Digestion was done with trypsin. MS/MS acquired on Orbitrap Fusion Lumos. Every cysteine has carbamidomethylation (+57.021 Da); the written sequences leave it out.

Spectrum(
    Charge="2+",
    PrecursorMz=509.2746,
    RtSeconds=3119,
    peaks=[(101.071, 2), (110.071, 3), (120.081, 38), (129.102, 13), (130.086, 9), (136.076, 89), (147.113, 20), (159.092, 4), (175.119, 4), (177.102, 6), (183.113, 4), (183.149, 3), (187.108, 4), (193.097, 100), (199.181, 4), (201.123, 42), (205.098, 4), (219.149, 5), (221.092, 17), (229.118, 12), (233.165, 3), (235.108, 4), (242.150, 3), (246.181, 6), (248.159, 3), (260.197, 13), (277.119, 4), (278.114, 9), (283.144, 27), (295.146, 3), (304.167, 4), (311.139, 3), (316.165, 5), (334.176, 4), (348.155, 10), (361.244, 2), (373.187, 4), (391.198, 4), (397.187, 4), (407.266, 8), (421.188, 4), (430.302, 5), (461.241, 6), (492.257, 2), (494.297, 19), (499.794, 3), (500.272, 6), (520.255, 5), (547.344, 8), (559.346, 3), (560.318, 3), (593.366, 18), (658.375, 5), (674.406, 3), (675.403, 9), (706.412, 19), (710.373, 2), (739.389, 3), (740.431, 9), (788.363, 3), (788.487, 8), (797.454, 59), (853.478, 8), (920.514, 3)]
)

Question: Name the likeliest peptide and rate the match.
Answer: GYGFVSFIK
Match confidence: very strong, 99%

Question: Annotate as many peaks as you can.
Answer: F immonium 120.081 | y(1)-H2O 129.102 | y(1)-NH3 130.086 | Y immonium 136.076 | y(1) 147.113 | int GF-CO 177.102 | int VS 187.108 | a(2) 193.097 | int GF 205.098 | b(2) 221.092 | int SF 235.108 | y(2) 260.197 | b(3) 278.114 | int GFV 304.167 | int FVS-H2O 316.165 | int FVS 334.176 | int GFVS 391.198 | y(3) 407.266 | y(4) 494.297 | precursor-H2O++ 500.272 | y(5) 593.366 | y(6) 740.431 | y(7) 797.454